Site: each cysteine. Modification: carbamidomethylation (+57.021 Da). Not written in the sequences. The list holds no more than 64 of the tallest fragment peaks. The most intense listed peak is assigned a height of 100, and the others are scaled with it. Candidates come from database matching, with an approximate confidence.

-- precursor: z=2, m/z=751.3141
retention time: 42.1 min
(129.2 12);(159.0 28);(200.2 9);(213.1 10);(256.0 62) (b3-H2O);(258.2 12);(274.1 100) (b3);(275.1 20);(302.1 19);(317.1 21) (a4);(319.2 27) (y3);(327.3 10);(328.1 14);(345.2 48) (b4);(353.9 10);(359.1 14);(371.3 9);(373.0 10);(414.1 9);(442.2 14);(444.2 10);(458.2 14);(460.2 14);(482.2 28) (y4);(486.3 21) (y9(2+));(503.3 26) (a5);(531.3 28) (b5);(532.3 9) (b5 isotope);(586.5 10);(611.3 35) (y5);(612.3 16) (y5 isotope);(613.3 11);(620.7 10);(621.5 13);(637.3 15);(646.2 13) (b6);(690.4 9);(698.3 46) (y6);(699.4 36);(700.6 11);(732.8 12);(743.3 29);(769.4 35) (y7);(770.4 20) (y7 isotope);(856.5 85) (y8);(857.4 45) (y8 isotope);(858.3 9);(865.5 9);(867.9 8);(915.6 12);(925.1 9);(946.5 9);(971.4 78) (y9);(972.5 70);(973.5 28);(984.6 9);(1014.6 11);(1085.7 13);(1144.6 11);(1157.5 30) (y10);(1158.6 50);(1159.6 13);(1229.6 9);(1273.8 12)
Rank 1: ASDAWDSASEYGSR
Estimated probability: 99%
PTMs: none
Monoisotopic mass: 1500.6117 Da
Precursor mass error: +1.3 ppm
Backbone bonds with an ion: 9 of 13
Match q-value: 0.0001
Observed mass: 1500.614 Da
Residues the ladder does not order: A1-D3, G12-R14

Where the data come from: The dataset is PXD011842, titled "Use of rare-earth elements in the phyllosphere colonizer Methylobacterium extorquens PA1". Species: Methylorubrum extorquens PA1. Conditions of this sample: strain: PA1; material: bacterial cells; setting: in planta (Arabidopsis thaliana phyllosphere). Peptides were produced with trypsin as the protease. Mass spectrometer: Orbitrap Fusion. Fragmentation method: HCD. Expect fragment mass errors of up to 0.5 m/z.